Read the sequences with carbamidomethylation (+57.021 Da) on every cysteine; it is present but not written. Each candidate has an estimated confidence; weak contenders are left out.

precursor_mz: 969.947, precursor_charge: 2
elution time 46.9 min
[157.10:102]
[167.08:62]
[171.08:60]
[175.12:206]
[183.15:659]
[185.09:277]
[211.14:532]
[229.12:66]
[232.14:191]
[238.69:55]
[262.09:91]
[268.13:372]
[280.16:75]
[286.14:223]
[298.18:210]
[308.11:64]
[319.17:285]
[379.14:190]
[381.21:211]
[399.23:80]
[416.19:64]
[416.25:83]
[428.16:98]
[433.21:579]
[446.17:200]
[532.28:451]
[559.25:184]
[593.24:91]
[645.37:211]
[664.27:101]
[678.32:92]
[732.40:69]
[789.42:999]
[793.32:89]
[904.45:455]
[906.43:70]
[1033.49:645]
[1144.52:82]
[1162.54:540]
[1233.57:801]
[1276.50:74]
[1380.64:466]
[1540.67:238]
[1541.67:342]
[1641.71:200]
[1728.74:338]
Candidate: LPSTCFAEEN(deam)GSIVNSGR
Estimated confidence: near certain, 99%
Modified residues: deamidation on N10
Calculated monoisotopic mass: 1937.8789 Da
Intensity explained: 95%
Backbone bonds with an ion: 16 of 17
Protein: Formate dehydrogenase-O major subunit (fdoG, P32176)
Residues: 614-631
Observed mass: 1937.879 Da
Order taken from the database: L1-P2
Fragment annotation:
157.10  int PS-CO
167.08  int PS-H2O
175.12  y1
183.15  a2
185.09  int PS
211.14  b2
232.14  y2
262.09  int TC
268.13  int PST-H2O
280.16  b3-H2O
286.14  int PST
298.18  b3
308.11  int CF
319.17  y3
379.14  int CFA
381.21  b4-H2O
399.23  b4
416.19  y4-NH3
433.21  y4
446.17  int PSTC
532.28  y5
559.25  b5
593.24  int PSTCF
645.37  y6
664.27  int PSTCFA
732.40  y7
789.42  y8
904.45  y9
1033.49  y10
1144.52  y11-H2O
1162.54  y11
1233.57  y12
1276.50  b12-H2O
1380.64  y13
1540.67  y14
1541.67  y14 13C
1641.71  y15
1728.74  y16

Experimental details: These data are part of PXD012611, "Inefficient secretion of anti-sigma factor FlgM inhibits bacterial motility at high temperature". Organism of origin: Escherichia coli. Conditions of this sample: run type: fraction series; material: cells; pool: peptides of all growth temperatures (37°C and 42°C); extract: high pH reversed-phase peptide fraction. Protein digestion was performed with trypsin. The peptides were measured on Q Exactive.